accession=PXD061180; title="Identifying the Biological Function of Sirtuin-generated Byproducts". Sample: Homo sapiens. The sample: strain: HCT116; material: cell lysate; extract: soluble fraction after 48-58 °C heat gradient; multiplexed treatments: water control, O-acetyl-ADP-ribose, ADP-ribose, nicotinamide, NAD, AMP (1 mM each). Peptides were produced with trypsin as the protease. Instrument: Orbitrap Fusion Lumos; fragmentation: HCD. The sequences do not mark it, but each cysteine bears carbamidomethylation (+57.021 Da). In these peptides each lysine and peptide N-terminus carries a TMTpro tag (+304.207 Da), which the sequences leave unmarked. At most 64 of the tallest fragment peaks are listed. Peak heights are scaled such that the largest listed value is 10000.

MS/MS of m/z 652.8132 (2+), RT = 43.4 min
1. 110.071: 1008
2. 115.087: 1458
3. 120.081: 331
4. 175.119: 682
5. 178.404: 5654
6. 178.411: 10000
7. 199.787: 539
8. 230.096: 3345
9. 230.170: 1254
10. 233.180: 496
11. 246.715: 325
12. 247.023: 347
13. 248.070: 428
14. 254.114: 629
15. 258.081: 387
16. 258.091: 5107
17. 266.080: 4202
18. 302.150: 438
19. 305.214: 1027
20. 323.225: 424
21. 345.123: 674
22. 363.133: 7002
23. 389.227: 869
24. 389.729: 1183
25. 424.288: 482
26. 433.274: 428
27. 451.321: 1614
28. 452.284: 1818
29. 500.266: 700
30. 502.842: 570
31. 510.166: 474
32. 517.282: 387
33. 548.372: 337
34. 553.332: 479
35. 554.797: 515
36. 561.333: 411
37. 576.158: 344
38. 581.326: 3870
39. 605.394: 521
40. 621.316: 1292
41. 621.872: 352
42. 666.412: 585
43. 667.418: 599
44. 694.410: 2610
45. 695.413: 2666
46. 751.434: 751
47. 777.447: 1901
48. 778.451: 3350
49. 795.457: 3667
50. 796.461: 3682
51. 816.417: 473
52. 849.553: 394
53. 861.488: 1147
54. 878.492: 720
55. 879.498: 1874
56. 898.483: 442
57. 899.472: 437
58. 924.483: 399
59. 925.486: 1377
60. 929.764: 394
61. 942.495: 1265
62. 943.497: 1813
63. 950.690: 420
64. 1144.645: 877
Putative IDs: {"FELTM[Oxidation]PCS": "high, 99%"}
Modifications: oxidation on M5; Elemental formula: C50[13C]7H90N10[15N]2O18S2; From protein: Phenylalanine--tRNA ligase beta subunit (FARSB, Q9NSD9); Species: Homo sapiens
Marked peaks:
1. 110.071: 1008 (unknown)
2. 115.087: 1458 (unknown)
3. 120.081: 331 (imm. F)
4. 175.119: 682 (unknown)
5. 178.404: 5654 (unknown)
6. 178.411: 10000 (unknown)
7. 199.787: 539 (unknown)
8. 230.096: 3345 (unknown)
9. 230.170: 1254 (unknown)
10. 233.180: 496 (unknown)
11. 246.715: 325 (unknown)
12. 247.023: 347 (unknown)
13. 248.070: 428 (y2-H2O)
14. 254.114: 629 (unknown)
15. 258.081: 387 (unknown)
16. 258.091: 5107 (unknown)
17. 266.080: 4202 (y2)
18. 302.150: 438 (unknown)
19. 305.214: 1027 (whole tag)
20. 323.225: 424 (unknown)
21. 345.123: 674 (y3-H2O)
22. 363.133: 7002 (y3)
23. 389.227: 869 (unknown)
24. 389.729: 1183 (unknown)
25. 424.288: 482 (a1)
26. 433.274: 428 (unknown)
27. 451.321: 1614 (unknown)
28. 452.284: 1818 (b1)
29. 500.266: 700 (unknown)
30. 502.842: 570 (unknown)
31. 510.166: 474 (y4)
32. 517.282: 387 (unknown)
33. 548.372: 337 (unknown)
34. 553.332: 479 (a2)
35. 554.797: 515 (unknown)
36. 561.333: 411 (unknown)
37. 576.158: 344 (unknown)
38. 581.326: 3870 (b2)
39. 605.394: 521 (unknown)
40. 621.316: 1292 (unknown)
41. 621.872: 352 (unknown)
42. 666.412: 585 (a3)
43. 667.418: 599 (unknown)
44. 694.410: 2610 (b3)
45. 695.413: 2666 (unknown)
46. 751.434: 751 (unknown)
47. 777.447: 1901 (b4-H2O)
48. 778.451: 3350 (unknown)
49. 795.457: 3667 (b4)
50. 796.461: 3682 (b4 13C)
51. 816.417: 473 (unknown)
52. 849.553: 394 (unknown)
53. 861.488: 1147 (unknown)
54. 878.492: 720 (b5-CH4SO)
55. 879.498: 1874 (unknown)
56. 898.483: 442 (unknown)
57. 899.472: 437 (unknown)
58. 924.483: 399 (b5-H2O)
59. 925.486: 1377 (unknown)
60. 929.764: 394 (unknown)
61. 942.495: 1265 (b5)
62. 943.497: 1813 (unknown)
63. 950.690: 420 (unknown)
64. 1144.645: 877 (unknown)